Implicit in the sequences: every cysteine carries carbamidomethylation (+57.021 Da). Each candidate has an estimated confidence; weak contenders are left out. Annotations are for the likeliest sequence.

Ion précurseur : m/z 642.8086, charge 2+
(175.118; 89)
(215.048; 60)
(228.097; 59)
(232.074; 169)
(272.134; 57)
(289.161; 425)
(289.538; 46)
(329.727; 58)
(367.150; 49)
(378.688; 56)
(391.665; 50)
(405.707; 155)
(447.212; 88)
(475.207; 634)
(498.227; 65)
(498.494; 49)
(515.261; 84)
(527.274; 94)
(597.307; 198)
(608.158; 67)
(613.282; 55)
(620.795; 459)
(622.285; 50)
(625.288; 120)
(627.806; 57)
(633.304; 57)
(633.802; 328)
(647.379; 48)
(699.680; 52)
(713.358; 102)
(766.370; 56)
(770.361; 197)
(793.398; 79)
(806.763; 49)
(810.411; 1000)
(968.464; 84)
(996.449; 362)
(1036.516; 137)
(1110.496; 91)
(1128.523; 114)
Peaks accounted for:
| m/z | ion |
|---|---|
| 175.118 | y1 +R |
| 289.161 | y3 +GG |
| 515.261 | y5 +PE |
| 713.358 | y7 +PT |
| 810.411 | y8 +P |
| 405.707 | y8 2+ |
| 527.274 | y10 2+ +SR |
| 232.074 | b2 +AC |
| 475.207 | b4 +SR |
| 770.361 | b7 +PPT |
| 996.449 | b9 +PE |
| 1110.496 | b11 +GG |
| 272.134 | y3-NH3 |
| 498.227 | y5-NH3 |
| 1036.516 | y10-NH3 |
| 447.212 | a4 |
| 968.464 | a9 |
| 633.802 | parent-H2O 2+ |
ID: ACSRPPTPEGGR - 99%
Backbone bonds with an ion: 6 of 11
Residues whose order the peaks leave open: A1-C2, S3-R4, P6-T7, P8-E9

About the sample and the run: The sample: run type: standard. Peptides were fragmented with HCD. Origin: chemical peptide synthesis.